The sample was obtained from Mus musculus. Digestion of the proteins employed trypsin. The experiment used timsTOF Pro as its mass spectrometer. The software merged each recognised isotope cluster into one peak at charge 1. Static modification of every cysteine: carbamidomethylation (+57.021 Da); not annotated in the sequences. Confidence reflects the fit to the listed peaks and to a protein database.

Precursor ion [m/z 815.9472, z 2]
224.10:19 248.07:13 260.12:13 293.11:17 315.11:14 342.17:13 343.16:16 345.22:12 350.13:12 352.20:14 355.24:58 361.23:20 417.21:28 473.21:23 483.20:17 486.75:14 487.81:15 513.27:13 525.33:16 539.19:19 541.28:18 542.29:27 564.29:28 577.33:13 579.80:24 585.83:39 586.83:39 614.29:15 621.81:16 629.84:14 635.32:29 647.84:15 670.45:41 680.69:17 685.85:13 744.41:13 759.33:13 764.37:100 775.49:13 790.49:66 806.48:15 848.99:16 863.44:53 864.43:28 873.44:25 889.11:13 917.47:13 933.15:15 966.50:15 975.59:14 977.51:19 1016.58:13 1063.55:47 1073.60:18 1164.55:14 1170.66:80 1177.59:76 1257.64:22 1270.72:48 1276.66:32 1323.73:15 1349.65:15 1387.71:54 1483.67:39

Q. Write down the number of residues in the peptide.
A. 15 amino acid residues.

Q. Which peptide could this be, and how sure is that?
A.
  ILQVNSLVEAFGNAR (confident, 99%)

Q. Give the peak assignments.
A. y4 at 417.21, y5 at 564.29, y6 at 635.32, y7 at 764.37, y8 at 863.44, y10 at 1063.55, y11 at 1177.59, y12 at 1276.66, b3 at 355.24, y12-H2O^2 at 629.84, y13-NH3 at 1387.71, internal QVN at 342.17

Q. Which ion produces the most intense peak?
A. The peak at m/z 764.37 is y7: the last 7 residues (EAFGNAR), charge 1+.